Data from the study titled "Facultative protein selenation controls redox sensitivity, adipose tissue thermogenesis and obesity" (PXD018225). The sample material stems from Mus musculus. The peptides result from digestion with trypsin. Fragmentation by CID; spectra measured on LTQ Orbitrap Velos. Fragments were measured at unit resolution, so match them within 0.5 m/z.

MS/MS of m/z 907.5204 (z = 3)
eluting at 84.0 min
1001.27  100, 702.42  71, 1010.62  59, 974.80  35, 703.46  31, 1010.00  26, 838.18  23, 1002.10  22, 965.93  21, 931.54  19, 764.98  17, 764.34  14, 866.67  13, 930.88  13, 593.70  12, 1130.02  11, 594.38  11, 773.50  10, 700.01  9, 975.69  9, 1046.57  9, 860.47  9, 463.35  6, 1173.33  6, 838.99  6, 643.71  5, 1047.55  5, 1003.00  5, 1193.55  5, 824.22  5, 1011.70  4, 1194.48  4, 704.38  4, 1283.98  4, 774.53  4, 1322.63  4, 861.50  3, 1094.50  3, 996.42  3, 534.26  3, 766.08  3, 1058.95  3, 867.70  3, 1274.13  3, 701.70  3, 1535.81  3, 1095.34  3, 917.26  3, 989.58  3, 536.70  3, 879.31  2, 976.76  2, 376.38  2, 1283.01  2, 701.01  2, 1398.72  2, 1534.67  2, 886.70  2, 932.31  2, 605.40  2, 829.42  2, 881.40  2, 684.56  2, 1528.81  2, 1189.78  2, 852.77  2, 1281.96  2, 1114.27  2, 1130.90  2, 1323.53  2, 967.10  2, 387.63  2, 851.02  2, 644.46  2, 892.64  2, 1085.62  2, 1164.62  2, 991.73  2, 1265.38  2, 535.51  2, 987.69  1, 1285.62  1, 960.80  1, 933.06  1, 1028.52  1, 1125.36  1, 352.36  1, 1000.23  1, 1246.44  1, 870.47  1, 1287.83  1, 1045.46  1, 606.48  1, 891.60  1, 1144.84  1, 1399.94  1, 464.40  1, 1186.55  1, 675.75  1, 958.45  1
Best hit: (+229.16)-LEK(+229.16)EIDVLEFGESAPAASK(+229.16)
Confidence: confident, 99%
PTMs: a TMT 6/10/11-plex tag on the N-terminus, a TMT 6/10/11-plex tag on K3 and a TMT 6/10/11-plex tag on K19
Bonds covered: 12 of 18
From protein: Paralemmin-1 (Palm, Q9Z0P4)
Neutral mass: 2719.539 Da
Order not shown by the fragments: L1-D6, V7-L8
Annotated peaks: 1001.27 b14-H2O++, 702.42 y5, 974.80 b13++, 703.46 y5 iso1, 1010.00 b14++, 838.18 b10++, 965.93 b13-H2O++ or b13-NH3++, 764.34 b9++, 866.67 b11++, 930.88 b12++, 593.70 b6++, 1130.02 b17++, 773.50 y6, 700.01 b8++, 1046.57 y9, 860.47 y7, 463.35 y2, 1173.33 b18++, 1047.55 y9 iso1, 1193.55 y10, 1194.48 y10 iso1, 774.53 y6 iso1, 1322.63 y11, 861.50 y7 iso1, 534.26 y3, 989.58 y8, 376.38 y1, 1398.72 b8, 605.40 y4, 1323.53 y11 iso1, 464.40 y2 iso1